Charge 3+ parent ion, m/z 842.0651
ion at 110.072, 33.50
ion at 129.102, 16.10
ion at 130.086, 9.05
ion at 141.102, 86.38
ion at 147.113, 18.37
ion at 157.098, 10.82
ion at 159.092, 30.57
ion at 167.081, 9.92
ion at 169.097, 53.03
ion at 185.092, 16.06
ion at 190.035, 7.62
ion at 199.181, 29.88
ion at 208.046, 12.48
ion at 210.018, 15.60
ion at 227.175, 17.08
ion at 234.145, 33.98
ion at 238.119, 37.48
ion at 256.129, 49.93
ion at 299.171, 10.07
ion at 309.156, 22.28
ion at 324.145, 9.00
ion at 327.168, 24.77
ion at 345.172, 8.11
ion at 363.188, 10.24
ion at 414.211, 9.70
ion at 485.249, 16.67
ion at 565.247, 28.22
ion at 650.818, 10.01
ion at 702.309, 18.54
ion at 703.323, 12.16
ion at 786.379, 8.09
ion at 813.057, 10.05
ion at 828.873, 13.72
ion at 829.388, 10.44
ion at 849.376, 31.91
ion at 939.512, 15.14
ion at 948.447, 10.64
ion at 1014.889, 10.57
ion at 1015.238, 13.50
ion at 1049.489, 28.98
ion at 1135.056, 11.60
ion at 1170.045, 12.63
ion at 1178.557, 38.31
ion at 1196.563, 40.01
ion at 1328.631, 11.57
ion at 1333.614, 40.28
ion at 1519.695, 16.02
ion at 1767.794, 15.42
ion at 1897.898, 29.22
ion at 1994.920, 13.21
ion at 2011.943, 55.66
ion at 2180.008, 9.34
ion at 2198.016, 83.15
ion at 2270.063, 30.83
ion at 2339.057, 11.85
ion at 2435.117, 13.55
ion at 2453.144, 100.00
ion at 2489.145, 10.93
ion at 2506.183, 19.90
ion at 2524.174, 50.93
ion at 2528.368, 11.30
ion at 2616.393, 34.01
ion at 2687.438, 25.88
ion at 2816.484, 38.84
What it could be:
1. APSAWNLQHWHFTVFHSDESK: 99%
Mods: none
Formula: C117H158N32O32
Theoretical neutral mass: 2523.1720 Da
Precursor mass error: +0.6 ppm
Matched intensity: 77%
Backbone bonds with an ion: 18 of 20
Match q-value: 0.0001
Stretches of unproven order: L7-Q8, S17-D18
Peak assignments: y1 +K 147.113 | y2 +S 234.145 | y3 +E 363.188 | y5 +SD 565.247 | y6 +H 702.309 | y7 +F 849.376 | y8 +V 948.447 | y9 +T 1049.489 | y10 +F 1196.563 | y11 +H 1333.614 | y12 +W 1519.695 | y13++ +H 828.873 | y15 +LQ 1897.898 | y16 +N 2011.943 | y17 +W 2198.016 | y19++ +SA 1178.557 | y20 +P 2453.144 | b2 +AP 169.097 | b3 +S 256.129 | b4 +A 327.168 | b11 1328.631 | y1-H2O 129.102 | y1-NH3 130.086 | y3-H2O 345.172 | y14-NH3 1767.794 | y16-NH3 1994.920 | y17-H2O 2180.008 | y19-NH3 2339.057 | y19-NH3++ 1170.045 | y20-H2O 2435.117 | b3-H2O 238.119 | b4-H2O 309.156 | a2 141.102 | a4 299.171 | p 2524.174 | PS-CO internal 157.098 | PS-H2O internal 167.081 | PS internal 185.092 | HW internal 324.145 | WNL internal 414.211 | AWNL internal 485.249 | immonium H 110.072 | immonium W 159.092

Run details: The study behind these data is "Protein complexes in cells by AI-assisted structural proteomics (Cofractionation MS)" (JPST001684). Species: Bacillus subtilis subsp. subtilis str. 168. Conditions of this sample: strain: 168. The proteins were cleaved with trypsin. MS used: Q Exactive.